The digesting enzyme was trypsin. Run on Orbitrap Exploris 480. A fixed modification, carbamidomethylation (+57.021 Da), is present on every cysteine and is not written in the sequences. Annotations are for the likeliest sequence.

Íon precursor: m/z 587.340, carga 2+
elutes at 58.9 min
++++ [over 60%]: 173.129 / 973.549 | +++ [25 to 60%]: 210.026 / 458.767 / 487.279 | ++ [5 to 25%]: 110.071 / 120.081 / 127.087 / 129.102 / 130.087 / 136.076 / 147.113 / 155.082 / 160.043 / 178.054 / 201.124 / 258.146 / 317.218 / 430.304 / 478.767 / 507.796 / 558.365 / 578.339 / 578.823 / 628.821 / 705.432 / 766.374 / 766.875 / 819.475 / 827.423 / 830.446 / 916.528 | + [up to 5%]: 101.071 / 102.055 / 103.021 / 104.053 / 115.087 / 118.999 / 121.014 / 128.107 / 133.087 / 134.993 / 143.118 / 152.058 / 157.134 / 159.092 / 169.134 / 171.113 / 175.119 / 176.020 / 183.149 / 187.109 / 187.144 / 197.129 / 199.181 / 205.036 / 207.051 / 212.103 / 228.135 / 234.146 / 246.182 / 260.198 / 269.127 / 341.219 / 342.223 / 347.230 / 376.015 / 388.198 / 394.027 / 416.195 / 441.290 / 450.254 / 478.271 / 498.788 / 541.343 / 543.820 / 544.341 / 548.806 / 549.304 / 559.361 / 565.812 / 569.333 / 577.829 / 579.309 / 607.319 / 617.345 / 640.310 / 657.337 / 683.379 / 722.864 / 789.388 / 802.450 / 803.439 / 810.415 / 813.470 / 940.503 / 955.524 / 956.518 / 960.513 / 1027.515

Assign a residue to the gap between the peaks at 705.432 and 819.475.
Gap: 114.043 | Match: asparagine (N) | Residue mass: 114.043

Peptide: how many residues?
Peptide length = 11 residues.

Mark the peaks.
y1 +K 147.113; y2 +L 260.198; y3 +G 317.218; y4 +L 430.304; y5 +Q 558.365; y6 +F 705.432; y7 +N 819.475; y8 +P 916.528; y8++ 458.767; y9 +G 973.549; y9++ 487.279; y10++ +I 543.820; b2 +SI 201.124; b3 +G 258.146; y1-H2O 129.102; y1-NH3 130.087; y7-NH3 802.450; y8-NH3++ 450.254; y9-NH3 956.518; y9-NH3++ 478.767; a2 173.129; parent-NH3++ 578.823; GP-CO internal 127.087; IG-CO internal 143.118; GP internal 155.082; IG internal 171.113; PN internal 212.103; GPN internal 269.127; GPNF internal 416.195; PNFQLG internal 657.337; Imm-Q 101.071; Imm-F 120.081

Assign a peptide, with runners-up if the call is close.
SIGPNFQLGLK
Confidence in the match: 99%

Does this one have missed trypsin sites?
No, none.